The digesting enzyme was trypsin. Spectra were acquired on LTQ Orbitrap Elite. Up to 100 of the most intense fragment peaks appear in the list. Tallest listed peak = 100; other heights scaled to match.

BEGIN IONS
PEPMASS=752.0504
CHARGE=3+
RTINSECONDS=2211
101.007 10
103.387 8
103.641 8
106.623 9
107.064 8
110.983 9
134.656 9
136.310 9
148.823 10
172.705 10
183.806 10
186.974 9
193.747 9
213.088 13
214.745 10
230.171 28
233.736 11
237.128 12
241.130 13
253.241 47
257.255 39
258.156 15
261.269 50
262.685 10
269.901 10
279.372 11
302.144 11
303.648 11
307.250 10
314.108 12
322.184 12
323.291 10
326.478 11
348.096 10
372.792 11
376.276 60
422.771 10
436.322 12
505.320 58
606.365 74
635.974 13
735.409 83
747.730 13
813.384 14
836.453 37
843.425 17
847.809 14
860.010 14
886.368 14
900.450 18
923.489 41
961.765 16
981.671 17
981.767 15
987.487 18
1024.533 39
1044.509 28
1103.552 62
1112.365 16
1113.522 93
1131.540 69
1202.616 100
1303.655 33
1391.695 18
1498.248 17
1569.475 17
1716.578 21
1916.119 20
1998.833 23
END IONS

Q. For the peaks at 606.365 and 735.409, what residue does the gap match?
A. A difference of 129.044 is observed; it matches glutamate (E), residue mass 129.043.

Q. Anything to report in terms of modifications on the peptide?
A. Yep: a TMT 6/10/11-plex tag on K20.

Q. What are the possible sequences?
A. TRPTQTGTGSGSVTSTETEK(tmt)
Certainty: 99%

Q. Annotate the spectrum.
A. 230.171 -> tag ion | 241.130 -> b2-17 | 258.156 -> b2 | 376.276 -> y1 | 505.320 -> y2 | 606.365 -> y3 | 735.409 -> y4 | 836.453 -> y5 | 843.425 -> b8 | 900.450 -> b9 | 923.489 -> y6 | 987.487 -> b10 | 1024.533 -> y7 | 1044.509 -> b11 | 1113.522 -> b12-18 | 1131.540 -> b12

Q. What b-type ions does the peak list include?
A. b2, b8, b9, b10, b11 and b12.